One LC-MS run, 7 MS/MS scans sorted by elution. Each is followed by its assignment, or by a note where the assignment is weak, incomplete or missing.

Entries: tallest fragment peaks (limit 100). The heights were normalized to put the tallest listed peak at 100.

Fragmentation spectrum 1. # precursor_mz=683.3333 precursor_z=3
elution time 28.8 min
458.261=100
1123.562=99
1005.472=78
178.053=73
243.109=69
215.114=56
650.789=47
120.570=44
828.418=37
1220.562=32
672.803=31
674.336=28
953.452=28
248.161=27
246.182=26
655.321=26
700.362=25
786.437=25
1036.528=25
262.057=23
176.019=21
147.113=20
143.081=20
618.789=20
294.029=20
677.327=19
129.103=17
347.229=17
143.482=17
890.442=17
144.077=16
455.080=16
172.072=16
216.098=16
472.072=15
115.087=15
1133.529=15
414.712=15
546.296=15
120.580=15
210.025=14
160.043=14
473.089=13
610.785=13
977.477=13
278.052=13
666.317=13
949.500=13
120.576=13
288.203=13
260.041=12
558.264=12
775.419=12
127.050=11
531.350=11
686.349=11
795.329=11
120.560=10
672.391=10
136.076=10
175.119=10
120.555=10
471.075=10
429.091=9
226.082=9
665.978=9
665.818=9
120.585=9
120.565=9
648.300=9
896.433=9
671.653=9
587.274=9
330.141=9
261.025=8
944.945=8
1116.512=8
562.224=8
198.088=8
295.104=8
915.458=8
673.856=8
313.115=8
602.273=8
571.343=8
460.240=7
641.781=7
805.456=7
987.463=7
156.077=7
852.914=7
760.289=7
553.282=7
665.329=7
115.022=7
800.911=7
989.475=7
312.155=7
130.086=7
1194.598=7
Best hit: AANSKDIQSQS[Formyl]DDEALVTK - very likely, 90%
Precursor mass error: +3.7 ppm | Explained intensity: 28% | Backbone bonds with an ion: 14 of 18 | Precursor neutral mass: 2046.978 Da | Order taken from the database: K5-D6, D13-E14, A15-L16
Peaks accounted for: 115.087 a2+ | 129.103 y1-H2O+ | 130.086 y1-NH3+ | 143.081 b2+ | 147.113 y1+ | 248.161 y2+ | 347.229 y3+ | 414.712 b8++ | 531.350 y5+ | 558.264 y10-H2O++ | 587.274 b6+ | 602.273 y11-NH3++ | 610.785 y11++ | 677.327 prec-H2O+++ | 700.362 b7+ | 775.419 y7+ | 828.418 b8+ | 852.914 y15++ | 890.442 y8+ | 896.433 y16++ | 915.458 b9+ | 944.945 y17-NH3++ | 953.452 y17++ | 987.463 y9-H2O+ | 1005.472 y9+ | 1116.512 y10-NH3+ | 1133.529 y10+ | 1220.562 y11+

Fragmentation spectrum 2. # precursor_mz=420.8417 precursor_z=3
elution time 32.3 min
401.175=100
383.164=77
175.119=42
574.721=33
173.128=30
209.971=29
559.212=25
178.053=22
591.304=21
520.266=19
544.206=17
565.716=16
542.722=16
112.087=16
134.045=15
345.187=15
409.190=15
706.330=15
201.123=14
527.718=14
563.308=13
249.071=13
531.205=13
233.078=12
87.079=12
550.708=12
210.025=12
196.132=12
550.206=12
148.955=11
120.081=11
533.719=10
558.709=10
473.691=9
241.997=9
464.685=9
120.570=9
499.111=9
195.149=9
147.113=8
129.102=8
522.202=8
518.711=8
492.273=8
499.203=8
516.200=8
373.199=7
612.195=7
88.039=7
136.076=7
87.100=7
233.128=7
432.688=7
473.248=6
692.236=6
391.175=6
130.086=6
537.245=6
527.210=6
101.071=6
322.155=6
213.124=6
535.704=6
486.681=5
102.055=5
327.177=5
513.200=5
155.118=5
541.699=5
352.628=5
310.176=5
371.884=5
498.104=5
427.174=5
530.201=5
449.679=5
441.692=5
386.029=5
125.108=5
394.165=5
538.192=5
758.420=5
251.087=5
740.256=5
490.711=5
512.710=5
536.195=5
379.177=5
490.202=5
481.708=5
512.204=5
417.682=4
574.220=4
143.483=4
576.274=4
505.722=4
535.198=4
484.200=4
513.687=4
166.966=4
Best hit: LSDELLQSM[Oxidation]R and an iron(III) ion in place of three protons (+52.911 Da), position not fixed by the fragments - toss-up, 40%
Precursor neutral mass: 1259.503 Da
Peaks accounted for: 101.071 Q immonium | 102.055 E immonium | 112.087 R-NH3 immonium | 173.128 a2+ | 175.119 y1+ | 201.123 b2+ | 322.155 y2+ | 345.187 y3-CH4SO+ | 391.175 y3-H2O+ | 409.190 y3+ | 473.248 y4-CH4SO+ | 498.104 b4+ | 537.245 y4+ | 574.220 y9++

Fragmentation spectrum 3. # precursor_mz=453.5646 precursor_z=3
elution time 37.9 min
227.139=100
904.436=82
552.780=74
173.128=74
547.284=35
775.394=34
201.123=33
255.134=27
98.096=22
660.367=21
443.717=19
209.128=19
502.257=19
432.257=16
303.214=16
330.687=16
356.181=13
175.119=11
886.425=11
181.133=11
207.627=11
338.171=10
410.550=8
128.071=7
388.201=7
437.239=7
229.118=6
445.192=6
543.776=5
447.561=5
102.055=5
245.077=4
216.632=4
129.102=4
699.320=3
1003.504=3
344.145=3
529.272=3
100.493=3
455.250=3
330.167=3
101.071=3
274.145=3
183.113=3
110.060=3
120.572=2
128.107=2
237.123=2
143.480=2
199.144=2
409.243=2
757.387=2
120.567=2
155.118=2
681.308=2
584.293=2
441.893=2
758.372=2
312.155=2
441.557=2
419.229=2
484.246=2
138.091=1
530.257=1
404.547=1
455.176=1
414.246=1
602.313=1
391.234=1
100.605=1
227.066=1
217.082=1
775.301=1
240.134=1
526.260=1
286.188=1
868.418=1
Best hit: [Delta:H(2)C(2)]-EVTVEDLDEKR - very likely, 90%
Precursor mass error: -0.4 ppm | Explained intensity: 87% | Backbone bonds with an ion: 10 of 10 | Precursor neutral mass: 1357.672 Da | Order taken from the database: none
Peaks accounted for: 102.055 E immonium | 128.071 a1+ | 173.128 internal-VT-CO | 175.119 y1+ | 183.113 internal-VT-H2O | 201.123 internal-VT | 207.627 y3-H2O++ | 216.632 y3++ | 217.082 internal-ED-CO | 227.066 internal-ED-H2O | 227.139 a2+ | 229.118 internal-VE | 237.123 b2-H2O+ | 245.077 internal-ED | 255.134 b2+ | 274.145 y4++ | 286.188 y2-NH3+ | 303.214 y2+ | 312.155 internal-TVE-H2O | 330.167 internal-TVE | 330.687 y5++ | 338.171 b3-H2O+ | 344.145 internal-VED | 356.181 b3+ | 388.201 y6++ | 414.246 y3-H2O+ | 432.257 y3+ | 437.239 b4-H2O+ | 443.717 y7-H2O++ | 445.192 internal-TVED | 447.561 prec-H2O+++ | 455.250 b4+ | 502.257 y8++ | 529.272 y4-H2O+ | 530.257 y4-NH3+ | 543.776 y9-H2O++ | 547.284 y4+ | 552.780 y9++ | 584.293 b5+ | 602.313 y10++ | 660.367 y5+ | 681.308 b6-H2O+ | 699.320 b6+ | 757.387 y6-H2O+ | 758.372 y6-NH3+ | 775.394 y6+ | 886.425 y7-H2O+ | 904.436 y7+ | 1003.504 y8+

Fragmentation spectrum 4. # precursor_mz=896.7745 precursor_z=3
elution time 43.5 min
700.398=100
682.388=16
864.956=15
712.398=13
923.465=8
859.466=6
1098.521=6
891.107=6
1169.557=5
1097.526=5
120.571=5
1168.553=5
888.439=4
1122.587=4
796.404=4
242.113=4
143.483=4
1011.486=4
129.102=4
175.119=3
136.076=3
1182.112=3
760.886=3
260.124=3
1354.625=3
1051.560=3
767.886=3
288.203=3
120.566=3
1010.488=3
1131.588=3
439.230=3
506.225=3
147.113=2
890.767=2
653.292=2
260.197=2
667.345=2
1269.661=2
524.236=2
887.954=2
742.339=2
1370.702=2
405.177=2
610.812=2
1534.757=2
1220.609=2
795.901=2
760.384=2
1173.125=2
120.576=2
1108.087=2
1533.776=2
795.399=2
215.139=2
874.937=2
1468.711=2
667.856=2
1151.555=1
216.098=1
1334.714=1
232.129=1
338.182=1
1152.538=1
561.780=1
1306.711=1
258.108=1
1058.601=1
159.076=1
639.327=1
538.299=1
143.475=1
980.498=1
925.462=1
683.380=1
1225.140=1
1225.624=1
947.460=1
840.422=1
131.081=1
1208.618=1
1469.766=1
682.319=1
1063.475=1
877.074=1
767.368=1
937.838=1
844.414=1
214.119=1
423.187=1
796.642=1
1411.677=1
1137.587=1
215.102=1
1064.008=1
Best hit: unknown
Precursor neutral mass: 2687.302 Da

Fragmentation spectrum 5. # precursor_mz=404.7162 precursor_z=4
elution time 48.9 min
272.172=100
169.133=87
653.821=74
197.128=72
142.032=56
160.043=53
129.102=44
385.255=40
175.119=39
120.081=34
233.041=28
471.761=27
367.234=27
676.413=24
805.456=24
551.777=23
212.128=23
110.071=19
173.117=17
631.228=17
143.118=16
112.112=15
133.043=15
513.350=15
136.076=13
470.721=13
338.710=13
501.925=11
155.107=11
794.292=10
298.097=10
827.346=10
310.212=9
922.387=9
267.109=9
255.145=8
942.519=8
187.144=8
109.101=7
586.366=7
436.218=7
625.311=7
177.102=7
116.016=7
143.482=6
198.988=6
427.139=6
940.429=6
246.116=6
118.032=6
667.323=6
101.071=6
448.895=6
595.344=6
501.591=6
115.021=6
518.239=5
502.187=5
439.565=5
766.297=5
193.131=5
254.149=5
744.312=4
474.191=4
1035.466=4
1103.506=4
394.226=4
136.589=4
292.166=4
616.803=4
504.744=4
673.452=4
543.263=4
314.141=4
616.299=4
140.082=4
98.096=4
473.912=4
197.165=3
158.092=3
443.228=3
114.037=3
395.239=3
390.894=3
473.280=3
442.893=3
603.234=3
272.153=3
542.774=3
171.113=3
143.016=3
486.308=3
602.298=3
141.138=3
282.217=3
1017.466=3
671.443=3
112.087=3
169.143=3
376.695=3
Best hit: [Delta:H(2)C(2)]-IGIGFC[Carbamidomethyl]HEYKLPR - very likely, 85%
Precursor mass error: +1.0 ppm | Explained intensity: 63% | Backbone bonds with an ion: 11 of 12 | Precursor neutral mass: 1614.836 Da | Order taken from the database: I1-G2
Peaks accounted for: 110.071 H immonium | 112.087 R-NH3 immonium | 112.112 a1+ | 120.081 F immonium | 133.043 C(cam) immonium | 136.076 Y immonium | 136.589 y2++ | 143.118 internal-GI-CO | 158.092 y1-NH3+ | 169.133 a2+ | 171.113 internal-GI | 175.119 y1+ | 193.131 y3++ | 197.128 b2+ | 255.145 y2-NH3+ | 267.109 internal-HE | 272.172 y2+ | 282.217 a3+ | 292.166 internal-YK | 298.097 internal-C[Carbamidomethyl]H | 310.212 b3+ | 338.710 y5++ | 367.234 b4+ | 385.255 y3+ | 394.226 y6-H2O++ | 427.139 internal-C[Carbamidomethyl]HE | 436.218 y10+++ | 448.895 b11+++ | 470.721 b8++ | 471.761 y7++ | 473.912 y11+++ | 502.187 internal-GFC[Carbamidomethyl]H | 513.350 y4+ | 542.774 y8-H2O++ | 543.263 y8-NH3++ | 551.777 y8++ | 616.299 b10++ | 616.803 y9-NH3++ | 625.311 y9++ | 653.821 y10++ | 676.413 y5+ | 805.456 y6+ | 940.429 b8+ | 942.519 y7+ | 1103.506 b9+

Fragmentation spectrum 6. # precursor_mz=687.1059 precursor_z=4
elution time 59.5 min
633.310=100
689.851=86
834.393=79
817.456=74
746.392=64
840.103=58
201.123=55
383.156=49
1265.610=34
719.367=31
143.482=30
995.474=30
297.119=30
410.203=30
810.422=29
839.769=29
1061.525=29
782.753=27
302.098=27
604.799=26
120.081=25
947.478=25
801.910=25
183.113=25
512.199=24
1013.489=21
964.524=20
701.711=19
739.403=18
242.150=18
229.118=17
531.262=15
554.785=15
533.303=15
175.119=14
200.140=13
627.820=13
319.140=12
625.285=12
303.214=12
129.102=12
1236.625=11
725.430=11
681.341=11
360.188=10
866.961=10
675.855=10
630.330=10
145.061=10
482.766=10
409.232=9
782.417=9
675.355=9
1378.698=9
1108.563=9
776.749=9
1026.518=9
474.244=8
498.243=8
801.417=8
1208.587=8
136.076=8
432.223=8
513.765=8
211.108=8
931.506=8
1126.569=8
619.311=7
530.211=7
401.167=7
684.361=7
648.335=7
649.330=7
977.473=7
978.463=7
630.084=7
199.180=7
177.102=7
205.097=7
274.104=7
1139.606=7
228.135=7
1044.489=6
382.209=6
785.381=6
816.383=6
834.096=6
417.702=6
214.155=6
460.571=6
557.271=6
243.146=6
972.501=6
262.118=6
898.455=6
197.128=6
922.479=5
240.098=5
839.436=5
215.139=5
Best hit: EVD[Carbamidomethyl]EINKQLQLLGFNIDADTEKR - likely, 75%
Precursor neutral mass: 2744.394 Da
Peaks accounted for: 120.081 F immonium | 175.119 y1+ | 177.102 internal-GF-CO | 200.140 internal-IN-CO | 201.123 a2+ | 205.097 internal-GF | 211.108 b2-H2O+ | 214.155 internal-QL-CO | 228.135 internal-IN | 229.118 b2+ | 242.150 internal-QL | 243.146 internal-NK | 262.118 internal-FN | 274.104 internal-D[Carbamidomethyl]E-CO | 302.098 internal-D[Carbamidomethyl]E | 303.214 y2+ | 319.140 internal-GFN | 360.188 y6++ | 383.156 b3-H2O+ | 401.167 b3+ | 417.702 y7++ | 432.223 internal-LGFN | 474.244 y8++ | 498.243 b8-H2O++ | 512.199 b4-H2O+ | 530.211 b4+ | 531.262 y9++ | 533.303 y4+ | 554.785 b9-H2O++ | 604.799 y10++ | 619.311 b10-NH3++ | 625.285 b5-H2O+ | 627.820 b10++ | 633.310 y11++ | 648.335 y5+ | 675.355 b11-H2O++ | 675.855 b11-H2O++ iso1 | 681.341 y12-NH3++ | 684.361 b11++ | 689.851 y12++ | 701.711 y18+++ | 719.367 y6+ | 739.403 y19+++ | 746.392 y13++ | 782.417 y20+++ | 801.417 y14-H2O++ | 801.910 y14-NH3++ | 810.422 y14++ | 816.383 y7-H2O+ | 834.393 y7+ | 839.769 y21+++ | 840.103 y21+++ iso1 | 866.961 y15++ | 922.479 y16-NH3++ | 947.478 y8+ | 995.474 b8-H2O+ | 1013.489 b8+ | 1044.489 y9-NH3+ | 1061.525 y9+ | 1108.563 b9-H2O+ | 1126.569 b9+ | 1208.587 y10+ | 1236.625 b10-H2O+ | 1265.610 y11+ | 1378.698 y12+

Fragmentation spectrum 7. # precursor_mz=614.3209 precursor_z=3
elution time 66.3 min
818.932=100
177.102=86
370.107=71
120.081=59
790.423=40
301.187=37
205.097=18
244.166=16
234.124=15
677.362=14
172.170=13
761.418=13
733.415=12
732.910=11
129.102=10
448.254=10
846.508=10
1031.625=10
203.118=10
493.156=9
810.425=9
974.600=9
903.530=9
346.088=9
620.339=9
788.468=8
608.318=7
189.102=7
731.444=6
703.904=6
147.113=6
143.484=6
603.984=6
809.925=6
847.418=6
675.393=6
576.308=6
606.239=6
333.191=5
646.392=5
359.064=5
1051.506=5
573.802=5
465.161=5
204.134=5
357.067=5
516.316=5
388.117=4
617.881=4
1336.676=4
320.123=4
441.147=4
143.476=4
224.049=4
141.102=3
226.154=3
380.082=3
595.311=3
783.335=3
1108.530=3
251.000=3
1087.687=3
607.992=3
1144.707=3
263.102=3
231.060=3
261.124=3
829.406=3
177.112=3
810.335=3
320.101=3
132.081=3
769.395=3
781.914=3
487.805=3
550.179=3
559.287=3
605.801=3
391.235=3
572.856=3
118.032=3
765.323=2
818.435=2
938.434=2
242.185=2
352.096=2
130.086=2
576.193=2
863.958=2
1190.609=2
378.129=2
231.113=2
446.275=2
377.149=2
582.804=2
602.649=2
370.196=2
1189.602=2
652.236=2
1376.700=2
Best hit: unknown
Precursor neutral mass: 1839.941 Da

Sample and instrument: Sample organism: Caenorhabditis elegans. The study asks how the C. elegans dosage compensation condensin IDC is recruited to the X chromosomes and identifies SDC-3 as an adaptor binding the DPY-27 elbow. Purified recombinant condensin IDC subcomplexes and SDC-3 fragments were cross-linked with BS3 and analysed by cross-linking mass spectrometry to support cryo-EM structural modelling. Conditions of this sample: treatment: BS3 cross-linking; dose: 0.5 mM BS3; extract: in-gel trypsin digest of cross-linked bands. Proteins were subjected to digestion with trypsin. The instrument was Orbitrap Ascend.